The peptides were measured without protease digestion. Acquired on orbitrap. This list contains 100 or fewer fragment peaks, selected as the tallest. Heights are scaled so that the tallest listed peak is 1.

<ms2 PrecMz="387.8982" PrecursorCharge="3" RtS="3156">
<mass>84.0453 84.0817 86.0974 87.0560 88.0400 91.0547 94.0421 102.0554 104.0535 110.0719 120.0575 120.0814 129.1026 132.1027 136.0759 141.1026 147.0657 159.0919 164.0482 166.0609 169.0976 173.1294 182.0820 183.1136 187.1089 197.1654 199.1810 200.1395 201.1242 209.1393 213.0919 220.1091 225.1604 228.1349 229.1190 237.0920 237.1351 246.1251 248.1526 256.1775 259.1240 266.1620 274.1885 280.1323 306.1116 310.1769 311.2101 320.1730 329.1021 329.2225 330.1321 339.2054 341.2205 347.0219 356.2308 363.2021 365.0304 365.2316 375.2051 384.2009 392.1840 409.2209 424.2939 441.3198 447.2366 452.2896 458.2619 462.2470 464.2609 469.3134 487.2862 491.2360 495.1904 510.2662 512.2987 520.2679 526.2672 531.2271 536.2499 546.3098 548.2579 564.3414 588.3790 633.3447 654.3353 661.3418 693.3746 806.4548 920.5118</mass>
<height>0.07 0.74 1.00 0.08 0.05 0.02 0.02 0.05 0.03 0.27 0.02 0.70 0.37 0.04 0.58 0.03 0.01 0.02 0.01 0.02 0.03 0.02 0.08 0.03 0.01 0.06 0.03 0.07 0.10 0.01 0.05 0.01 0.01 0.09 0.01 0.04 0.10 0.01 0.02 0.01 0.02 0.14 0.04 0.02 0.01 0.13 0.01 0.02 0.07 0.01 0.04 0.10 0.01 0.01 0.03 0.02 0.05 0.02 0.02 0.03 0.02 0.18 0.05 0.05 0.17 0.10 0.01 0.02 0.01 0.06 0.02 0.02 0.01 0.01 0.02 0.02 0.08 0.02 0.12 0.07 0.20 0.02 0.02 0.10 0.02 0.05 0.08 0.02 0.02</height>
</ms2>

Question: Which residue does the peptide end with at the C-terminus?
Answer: Y = tyrosine.

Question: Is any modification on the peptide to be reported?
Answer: No reportable modification.

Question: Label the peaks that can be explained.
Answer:
182.0820  y1 +Y
310.1769  y2 +K
447.2366  y3 +H
546.3098  y4 +V
693.3746  y5 +F
806.4548  y6 +L
920.5118  y7 +N
356.2308  b3 +KIN
469.3134  b4 +L
225.1604  b2-NH3
339.2054  b3-NH3
452.2896  b4-NH3
441.3198  a4
200.1395  internal-IN-CO
209.1393  internal-VH-CO
228.1349  internal-IN
237.1351  internal-VH
266.1620  internal-HK
341.2205  internal-INL
365.2316  internal-VHK
375.2051  internal-NLF
512.2987  internal-FVHK
84.0817  immonium K-NH3
86.0974  immonium L/I
87.0560  immonium N
110.0719  immonium H
120.0814  immonium F
136.0759  immonium Y

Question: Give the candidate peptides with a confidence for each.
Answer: KINLFVHKY, secure, 99%

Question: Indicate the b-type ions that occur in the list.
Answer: b3 and b4.

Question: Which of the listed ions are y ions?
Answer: y1, y2, y3, y4, y5, y6 and y7.